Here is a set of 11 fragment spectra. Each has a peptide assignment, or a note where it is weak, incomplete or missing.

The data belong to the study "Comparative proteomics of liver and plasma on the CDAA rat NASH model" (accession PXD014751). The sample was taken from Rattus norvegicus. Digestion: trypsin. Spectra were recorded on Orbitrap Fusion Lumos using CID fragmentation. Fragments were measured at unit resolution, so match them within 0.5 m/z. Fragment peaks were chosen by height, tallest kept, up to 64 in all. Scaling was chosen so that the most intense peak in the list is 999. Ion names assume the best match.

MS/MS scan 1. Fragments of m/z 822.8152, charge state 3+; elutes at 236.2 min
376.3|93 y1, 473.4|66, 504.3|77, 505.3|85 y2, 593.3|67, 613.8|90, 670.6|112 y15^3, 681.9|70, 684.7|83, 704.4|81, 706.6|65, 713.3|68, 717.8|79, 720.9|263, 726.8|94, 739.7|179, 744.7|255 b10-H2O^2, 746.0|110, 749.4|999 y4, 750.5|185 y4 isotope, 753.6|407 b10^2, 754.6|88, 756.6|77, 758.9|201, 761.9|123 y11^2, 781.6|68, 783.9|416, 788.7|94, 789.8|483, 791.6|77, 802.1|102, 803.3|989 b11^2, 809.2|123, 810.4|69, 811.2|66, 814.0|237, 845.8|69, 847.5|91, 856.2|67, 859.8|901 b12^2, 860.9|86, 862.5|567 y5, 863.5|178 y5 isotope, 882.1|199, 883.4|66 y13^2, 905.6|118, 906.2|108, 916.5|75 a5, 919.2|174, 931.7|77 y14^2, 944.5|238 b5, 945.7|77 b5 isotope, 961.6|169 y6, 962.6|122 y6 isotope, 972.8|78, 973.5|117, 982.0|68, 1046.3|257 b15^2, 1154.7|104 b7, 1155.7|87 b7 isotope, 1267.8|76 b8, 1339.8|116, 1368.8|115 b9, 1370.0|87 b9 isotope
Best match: (tmt)-K(succ)FPLEPLITHVLPFEK(tmt), very likely, 90%

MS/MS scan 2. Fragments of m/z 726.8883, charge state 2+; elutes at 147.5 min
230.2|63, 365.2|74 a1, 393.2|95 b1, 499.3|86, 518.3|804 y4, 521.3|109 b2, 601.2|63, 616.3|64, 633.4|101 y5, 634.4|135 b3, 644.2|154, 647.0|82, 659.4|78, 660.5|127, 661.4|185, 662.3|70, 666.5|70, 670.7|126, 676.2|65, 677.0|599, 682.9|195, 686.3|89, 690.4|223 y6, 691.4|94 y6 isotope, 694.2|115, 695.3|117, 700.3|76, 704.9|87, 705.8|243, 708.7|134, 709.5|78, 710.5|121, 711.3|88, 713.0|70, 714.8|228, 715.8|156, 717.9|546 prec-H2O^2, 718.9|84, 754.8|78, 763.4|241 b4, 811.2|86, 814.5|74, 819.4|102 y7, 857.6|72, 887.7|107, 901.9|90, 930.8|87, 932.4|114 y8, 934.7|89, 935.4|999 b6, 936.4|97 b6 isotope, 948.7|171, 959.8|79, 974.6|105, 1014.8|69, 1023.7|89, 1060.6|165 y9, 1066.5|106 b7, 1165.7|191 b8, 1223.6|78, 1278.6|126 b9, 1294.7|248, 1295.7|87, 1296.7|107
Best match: (tmt)-YQLEGDMVLR, near certain, 99%

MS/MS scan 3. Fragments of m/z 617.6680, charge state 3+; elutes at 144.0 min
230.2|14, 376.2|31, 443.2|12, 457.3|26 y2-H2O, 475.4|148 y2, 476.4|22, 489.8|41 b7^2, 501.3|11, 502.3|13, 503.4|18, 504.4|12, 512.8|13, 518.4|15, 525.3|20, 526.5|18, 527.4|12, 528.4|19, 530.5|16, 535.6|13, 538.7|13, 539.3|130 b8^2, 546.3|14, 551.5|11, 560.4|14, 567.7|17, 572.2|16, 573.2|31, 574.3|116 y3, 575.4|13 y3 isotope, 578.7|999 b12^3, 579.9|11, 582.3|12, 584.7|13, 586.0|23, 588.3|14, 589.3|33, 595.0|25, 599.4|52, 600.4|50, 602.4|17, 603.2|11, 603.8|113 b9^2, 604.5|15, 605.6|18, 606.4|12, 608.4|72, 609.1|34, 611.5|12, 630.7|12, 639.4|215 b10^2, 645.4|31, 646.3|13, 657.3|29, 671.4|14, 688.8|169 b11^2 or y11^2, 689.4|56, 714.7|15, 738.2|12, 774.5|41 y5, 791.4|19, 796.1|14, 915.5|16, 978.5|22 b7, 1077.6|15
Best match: (tmt)-MDSTANEVEAVK(tmt)V, near certain, 99%

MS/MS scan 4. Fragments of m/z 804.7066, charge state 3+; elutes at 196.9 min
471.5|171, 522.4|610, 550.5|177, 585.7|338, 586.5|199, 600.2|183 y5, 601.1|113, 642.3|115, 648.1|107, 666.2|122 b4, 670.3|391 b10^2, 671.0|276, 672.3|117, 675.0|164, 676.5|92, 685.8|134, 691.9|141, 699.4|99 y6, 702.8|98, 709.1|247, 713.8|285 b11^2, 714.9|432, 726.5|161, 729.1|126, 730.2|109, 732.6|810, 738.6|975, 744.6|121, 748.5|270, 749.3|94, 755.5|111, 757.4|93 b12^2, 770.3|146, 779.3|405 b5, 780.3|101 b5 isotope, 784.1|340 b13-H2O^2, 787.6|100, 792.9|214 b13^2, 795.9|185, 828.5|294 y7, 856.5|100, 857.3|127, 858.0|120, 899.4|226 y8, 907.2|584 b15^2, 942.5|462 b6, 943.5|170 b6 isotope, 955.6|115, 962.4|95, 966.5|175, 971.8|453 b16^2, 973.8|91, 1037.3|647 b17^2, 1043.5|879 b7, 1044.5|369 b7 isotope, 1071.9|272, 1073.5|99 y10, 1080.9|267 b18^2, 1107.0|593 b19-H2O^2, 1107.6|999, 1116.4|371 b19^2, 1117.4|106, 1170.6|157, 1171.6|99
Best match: (tmt)-SEGYLYTPQASSAEVEMSAY, very likely, 90%

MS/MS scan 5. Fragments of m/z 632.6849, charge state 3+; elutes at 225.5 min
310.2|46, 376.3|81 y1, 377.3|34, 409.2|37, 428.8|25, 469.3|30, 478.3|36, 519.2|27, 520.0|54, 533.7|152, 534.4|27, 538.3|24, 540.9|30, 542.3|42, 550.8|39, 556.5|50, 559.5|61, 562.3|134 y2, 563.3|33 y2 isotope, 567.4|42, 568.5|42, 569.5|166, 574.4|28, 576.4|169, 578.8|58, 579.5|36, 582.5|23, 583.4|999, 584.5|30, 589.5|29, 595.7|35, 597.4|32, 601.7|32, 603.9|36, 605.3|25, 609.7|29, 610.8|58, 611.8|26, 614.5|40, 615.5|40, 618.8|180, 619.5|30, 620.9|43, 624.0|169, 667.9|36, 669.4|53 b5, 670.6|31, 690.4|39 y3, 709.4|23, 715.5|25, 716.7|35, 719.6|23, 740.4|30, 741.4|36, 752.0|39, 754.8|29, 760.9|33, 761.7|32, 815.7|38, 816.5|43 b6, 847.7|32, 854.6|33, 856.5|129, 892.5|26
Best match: (tmt)-GLGVIFSN(deam)GMQWK(tmt), likely, 75%; or anything else, long shot, 25%

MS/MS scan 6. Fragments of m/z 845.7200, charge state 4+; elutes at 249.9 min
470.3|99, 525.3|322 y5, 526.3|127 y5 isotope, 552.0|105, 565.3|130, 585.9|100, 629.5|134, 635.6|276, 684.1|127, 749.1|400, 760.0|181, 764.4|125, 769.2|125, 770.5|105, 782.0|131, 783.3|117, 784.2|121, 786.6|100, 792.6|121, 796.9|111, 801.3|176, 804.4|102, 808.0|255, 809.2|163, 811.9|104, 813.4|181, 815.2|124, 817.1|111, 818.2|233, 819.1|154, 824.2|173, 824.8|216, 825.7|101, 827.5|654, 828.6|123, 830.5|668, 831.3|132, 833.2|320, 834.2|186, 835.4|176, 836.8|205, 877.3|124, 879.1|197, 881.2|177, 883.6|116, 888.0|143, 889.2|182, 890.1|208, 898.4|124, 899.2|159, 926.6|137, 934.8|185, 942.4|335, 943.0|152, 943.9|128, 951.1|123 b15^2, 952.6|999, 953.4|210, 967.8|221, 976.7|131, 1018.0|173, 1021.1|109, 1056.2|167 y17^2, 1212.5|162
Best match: (tmt)-IITILEEEVQ(deam)VSVC(cam)GLYTYGK(tmt)PVPGR, long shot, 35%; or anything else, likely, 65%

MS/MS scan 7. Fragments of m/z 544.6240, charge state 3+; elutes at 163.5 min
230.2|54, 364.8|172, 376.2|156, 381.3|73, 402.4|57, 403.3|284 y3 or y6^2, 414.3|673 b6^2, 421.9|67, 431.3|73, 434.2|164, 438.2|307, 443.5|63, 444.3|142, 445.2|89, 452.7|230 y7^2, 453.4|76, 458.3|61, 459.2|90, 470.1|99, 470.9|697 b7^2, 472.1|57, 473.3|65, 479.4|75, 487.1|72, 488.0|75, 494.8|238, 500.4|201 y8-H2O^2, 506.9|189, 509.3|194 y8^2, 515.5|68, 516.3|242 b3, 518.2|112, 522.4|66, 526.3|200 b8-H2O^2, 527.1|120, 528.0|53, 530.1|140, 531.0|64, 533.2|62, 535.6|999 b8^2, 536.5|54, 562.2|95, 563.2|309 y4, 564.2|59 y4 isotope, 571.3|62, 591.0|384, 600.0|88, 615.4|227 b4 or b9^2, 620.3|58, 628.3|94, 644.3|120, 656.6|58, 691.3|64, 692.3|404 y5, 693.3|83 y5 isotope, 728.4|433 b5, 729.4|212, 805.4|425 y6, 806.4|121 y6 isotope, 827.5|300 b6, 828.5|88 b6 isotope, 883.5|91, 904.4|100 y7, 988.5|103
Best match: (tmt)-GNDVLVIEC(cam)N(deam)LR, likely, 75%; or anything else, long shot, 25%

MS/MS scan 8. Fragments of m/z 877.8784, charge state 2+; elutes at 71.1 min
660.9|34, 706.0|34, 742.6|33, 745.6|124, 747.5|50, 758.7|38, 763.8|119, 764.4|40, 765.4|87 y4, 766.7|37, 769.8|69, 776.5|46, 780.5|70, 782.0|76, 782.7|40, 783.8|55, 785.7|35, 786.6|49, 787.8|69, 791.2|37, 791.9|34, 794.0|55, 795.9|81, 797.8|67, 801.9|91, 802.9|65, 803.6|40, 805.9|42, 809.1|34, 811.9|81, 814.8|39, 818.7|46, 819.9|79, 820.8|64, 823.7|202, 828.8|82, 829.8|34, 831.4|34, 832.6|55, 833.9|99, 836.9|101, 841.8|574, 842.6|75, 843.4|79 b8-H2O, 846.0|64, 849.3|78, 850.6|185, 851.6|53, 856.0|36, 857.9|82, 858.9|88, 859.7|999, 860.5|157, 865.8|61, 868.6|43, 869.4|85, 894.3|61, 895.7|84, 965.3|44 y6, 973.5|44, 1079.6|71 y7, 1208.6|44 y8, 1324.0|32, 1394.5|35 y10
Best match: TC(cam)VADENAENC(cam)DK(tmt), very likely, 90%

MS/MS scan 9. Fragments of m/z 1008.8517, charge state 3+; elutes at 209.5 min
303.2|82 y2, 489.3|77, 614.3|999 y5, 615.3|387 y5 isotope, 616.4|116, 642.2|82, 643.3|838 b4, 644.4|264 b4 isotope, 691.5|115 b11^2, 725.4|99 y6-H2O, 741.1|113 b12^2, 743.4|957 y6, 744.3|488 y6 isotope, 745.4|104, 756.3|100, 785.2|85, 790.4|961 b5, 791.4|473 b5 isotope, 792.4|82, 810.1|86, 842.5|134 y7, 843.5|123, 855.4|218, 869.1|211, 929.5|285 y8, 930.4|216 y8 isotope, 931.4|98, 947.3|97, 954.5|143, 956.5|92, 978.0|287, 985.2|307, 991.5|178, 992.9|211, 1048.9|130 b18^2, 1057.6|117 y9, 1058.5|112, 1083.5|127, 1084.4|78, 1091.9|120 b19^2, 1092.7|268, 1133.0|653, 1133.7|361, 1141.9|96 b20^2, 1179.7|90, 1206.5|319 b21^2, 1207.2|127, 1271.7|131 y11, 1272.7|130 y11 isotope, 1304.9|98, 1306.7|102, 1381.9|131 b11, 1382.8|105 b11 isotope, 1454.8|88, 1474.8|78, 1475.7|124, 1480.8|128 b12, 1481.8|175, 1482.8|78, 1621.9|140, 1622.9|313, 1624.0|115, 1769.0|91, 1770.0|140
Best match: (tmt)-DQAVFPQN(-nh3)GLVVSSVDVQSVEPVDQR, long shot, 35%; or (tmt)-DQAVFPQ(-nh3)NGLVVSSVDVQSVEPVDQR, long shot, 5%; or anything else, toss-up, 60%
Positional isomers that this scan does not fully resolve.

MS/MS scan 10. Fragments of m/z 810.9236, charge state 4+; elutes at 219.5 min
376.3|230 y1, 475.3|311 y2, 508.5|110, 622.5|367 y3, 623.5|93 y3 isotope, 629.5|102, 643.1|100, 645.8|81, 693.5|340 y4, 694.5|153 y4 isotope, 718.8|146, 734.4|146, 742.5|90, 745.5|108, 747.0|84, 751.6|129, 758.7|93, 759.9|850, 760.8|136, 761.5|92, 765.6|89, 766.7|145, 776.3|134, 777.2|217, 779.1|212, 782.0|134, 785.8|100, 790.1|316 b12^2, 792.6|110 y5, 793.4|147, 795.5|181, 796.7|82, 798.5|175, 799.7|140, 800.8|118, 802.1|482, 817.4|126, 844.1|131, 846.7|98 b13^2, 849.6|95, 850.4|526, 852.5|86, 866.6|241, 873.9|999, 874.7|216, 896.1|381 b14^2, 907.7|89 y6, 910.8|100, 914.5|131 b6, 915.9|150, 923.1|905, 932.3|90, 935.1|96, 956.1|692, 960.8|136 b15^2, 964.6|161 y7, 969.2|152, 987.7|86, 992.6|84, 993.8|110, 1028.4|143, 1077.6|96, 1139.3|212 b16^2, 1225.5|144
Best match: (tmt)-EGYN(deam)GYTGAFQC(cam)LVEK(tmt)GDVAFVK(tmt), very likely, 90%

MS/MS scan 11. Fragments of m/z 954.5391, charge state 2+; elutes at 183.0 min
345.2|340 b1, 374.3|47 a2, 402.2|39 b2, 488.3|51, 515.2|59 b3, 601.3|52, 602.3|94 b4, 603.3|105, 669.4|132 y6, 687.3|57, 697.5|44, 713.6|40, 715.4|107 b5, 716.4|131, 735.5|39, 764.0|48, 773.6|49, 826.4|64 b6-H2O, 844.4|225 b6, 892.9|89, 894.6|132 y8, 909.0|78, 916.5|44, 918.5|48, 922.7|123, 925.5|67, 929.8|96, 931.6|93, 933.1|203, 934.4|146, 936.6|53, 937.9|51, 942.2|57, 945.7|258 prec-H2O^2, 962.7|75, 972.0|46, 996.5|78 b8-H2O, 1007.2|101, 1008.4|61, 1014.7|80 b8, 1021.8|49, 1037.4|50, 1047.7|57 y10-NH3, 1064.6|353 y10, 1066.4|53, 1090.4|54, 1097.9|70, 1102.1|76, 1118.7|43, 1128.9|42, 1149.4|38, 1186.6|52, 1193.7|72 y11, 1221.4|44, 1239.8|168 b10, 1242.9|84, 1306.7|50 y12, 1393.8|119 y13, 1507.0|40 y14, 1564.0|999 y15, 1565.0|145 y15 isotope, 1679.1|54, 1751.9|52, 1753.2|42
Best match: (tmt)-N(deam)GISLELGPQPQGVLR, near certain, 99%